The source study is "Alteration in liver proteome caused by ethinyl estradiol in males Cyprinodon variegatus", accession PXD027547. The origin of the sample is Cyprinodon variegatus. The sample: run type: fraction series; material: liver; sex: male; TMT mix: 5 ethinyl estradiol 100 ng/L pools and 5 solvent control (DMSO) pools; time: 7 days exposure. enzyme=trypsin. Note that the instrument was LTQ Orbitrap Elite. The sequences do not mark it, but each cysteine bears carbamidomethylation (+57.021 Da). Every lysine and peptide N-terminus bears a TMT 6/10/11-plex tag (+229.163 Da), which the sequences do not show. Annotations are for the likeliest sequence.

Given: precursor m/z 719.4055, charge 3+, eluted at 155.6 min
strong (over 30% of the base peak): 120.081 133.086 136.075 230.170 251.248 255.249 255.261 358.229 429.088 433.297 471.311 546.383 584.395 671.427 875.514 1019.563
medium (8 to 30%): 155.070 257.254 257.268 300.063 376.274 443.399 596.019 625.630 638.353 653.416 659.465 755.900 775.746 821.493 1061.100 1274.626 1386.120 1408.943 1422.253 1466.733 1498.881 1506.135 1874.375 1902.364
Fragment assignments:
F immonium	120.08
Y immonium	136.08
intact tag	230.17
b1	358.23
y1	376.27
y2	433.30
b2	471.31
y3	546.38
b3	584.40
b4-H2O	653.42
y4	659.47
b4	671.43
b6	875.51
b8	1019.56
Call: QILSFGSGYGGNSLLGK
Posterior probability: 90%
Chemical formula: C92[13C]8H160N22[15N]2O28
Matched intensity: 50%
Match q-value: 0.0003
From protein: phosphoenolpyruvate carboxykinase (GTP) (A0A3Q2FEZ2)
Measured neutral mass: 2155.195 Da